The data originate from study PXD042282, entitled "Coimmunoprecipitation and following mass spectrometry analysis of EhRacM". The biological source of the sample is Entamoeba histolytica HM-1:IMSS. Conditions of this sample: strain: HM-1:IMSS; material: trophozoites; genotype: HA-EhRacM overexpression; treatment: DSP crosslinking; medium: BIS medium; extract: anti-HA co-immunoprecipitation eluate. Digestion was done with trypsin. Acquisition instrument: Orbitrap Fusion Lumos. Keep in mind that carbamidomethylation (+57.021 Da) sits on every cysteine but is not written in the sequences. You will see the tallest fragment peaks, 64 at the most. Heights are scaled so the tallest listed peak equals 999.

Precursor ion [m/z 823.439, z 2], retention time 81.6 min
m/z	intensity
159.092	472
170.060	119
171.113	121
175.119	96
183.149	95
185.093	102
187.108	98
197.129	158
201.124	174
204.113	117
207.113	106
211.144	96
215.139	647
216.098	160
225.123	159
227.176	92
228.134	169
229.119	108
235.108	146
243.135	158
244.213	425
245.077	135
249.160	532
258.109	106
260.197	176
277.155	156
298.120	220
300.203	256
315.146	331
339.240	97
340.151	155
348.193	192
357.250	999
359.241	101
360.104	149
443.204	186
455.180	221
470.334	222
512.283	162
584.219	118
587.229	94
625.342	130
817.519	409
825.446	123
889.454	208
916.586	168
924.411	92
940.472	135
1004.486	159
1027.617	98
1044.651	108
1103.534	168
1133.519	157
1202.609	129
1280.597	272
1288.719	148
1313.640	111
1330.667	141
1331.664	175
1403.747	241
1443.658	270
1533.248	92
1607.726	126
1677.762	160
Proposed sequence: EIDDEQVSFLLPLK (high)
Modified residues: none | Calculated monoisotopic mass: 1644.8611 Da | Bond coverage: 8 of 13 | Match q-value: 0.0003 | Observed mass: 1644.863 Da | Order not fixed by the main ion series: E1-I2, D4-E5, S8-L10, L13-K14
Peak assignments:
ion	m/z
y3+	357.250
a2+	215.139
y7+	817.519
y12+	1403.747
y4+	470.334
b4-H2O+	455.180
int SFL	348.193
y2+	260.197
y8+	916.586
b2-H2O+	225.123
b2+	243.135
b3-H2O+	340.151
int DDE	360.104
y11+	1288.719
b5-H2O+	584.219
y9+	1044.651
y9-NH3+	1027.617
y3-H2O+	339.240
Likely co-fragmented peptide: LYEGTGGIAYYFEDYTHEALR (3+, m/z 823.39): y1+ 175.119, b2+ 277.155, y3+ 359.241, y5+ 625.342, y7+ 889.454, y8+ 1004.486, y9+ 1133.519, y10+ 1280.597, y11+ 1443.658, y13+ 1677.762